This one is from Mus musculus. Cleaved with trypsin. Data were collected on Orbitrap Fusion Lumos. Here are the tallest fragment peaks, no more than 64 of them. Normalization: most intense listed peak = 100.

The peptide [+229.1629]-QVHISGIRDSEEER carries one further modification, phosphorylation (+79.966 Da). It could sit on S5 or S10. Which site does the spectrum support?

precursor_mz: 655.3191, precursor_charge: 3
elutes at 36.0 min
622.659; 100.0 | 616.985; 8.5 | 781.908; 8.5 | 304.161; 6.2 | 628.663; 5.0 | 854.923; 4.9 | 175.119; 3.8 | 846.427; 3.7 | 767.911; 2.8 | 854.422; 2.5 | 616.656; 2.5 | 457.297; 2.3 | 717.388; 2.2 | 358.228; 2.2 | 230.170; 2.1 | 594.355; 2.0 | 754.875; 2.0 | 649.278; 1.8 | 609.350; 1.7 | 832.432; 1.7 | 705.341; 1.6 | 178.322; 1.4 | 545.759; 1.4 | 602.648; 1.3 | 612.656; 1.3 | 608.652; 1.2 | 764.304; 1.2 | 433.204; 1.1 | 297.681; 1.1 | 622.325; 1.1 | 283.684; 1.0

For y(9)(2+) at 545.759, y(5) at 649.278 and y(6) at 764.304, S5 gives a match and placement on S10 gives none. The modification resides on S5; written in full, [+229.1629]-QVHIS[+79.9663]GIRDSEEER.

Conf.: secure, 99%
Annotation:
  175.119 y(1)
  304.161 y(2)
  433.204 y(3)
  649.278 y(5)
  764.304 y(6)
  545.759 y(9)(2+)
  358.228 b(1)
  457.297 b(2)
  594.355 b(3)
  297.681 b(3)(2+)
  705.341 y(12)-98(2+)
  754.875 y(13)-98(2+)
  609.350 b(9)-98(2+)
  717.388 b(11)-98(2+)
  781.908 b(12)-98(2+)
  846.427 b(13)-98(2+)
  622.659 prec-98(3+)
  230.170 tag ion